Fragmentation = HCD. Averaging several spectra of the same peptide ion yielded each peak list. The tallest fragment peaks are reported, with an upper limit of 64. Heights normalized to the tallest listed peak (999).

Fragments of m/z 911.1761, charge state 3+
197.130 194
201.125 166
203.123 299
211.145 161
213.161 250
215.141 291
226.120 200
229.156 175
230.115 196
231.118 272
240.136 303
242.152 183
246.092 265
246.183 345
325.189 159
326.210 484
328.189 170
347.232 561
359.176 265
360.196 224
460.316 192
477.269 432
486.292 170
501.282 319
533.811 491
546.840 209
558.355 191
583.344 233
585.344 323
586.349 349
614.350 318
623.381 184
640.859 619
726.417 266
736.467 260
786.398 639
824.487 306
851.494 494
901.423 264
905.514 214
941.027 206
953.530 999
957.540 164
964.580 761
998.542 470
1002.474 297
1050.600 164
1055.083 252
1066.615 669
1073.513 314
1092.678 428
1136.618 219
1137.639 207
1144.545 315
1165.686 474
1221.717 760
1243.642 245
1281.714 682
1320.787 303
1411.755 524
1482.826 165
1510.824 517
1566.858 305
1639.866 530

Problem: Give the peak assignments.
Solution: 246.183 y(2), 347.232 y(3), 460.316 y(4), 623.381 y(5), 736.467 y(6), 851.494 y(7), 964.580 y(8), 1092.678 y(9), 546.840 y(9)²⁺, 1221.717 y(10), 1320.787 y(11), 726.417 y(12)²⁺, 1566.858 y(13), 231.118 b(2), 486.292 b(4), 614.350 b(5), 824.487 b(7), 953.530 b(8), 477.269 b(8)²⁺, 1066.615 b(9), 533.811 b(9)²⁺, 1165.686 b(10), 583.344 b(10)²⁺, 640.859 b(11)²⁺, 1411.755 b(12), 1510.824 b(13), 1639.866 b(14), 941.027 b(16)²⁺, 998.542 b(17)²⁺, 1055.083 b(18)²⁺, 1136.618 b(19)²⁺, 229.156 y(2)-NH3, 1050.600 y(18)-H2O²⁺, 203.123 a(2), 586.349 a(5), 1482.826 a(13), 905.514 precursor-NH3³⁺, 197.130 IT-H2O internal, 201.125 TV internal, 211.145 PL internal, 213.161 LV internal, 215.141 IT internal, 226.120 QP internal, 328.189 LVD internal

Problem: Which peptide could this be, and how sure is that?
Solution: MVVRQPLELVDMVEKLDLYITVK
Match confidence: 99%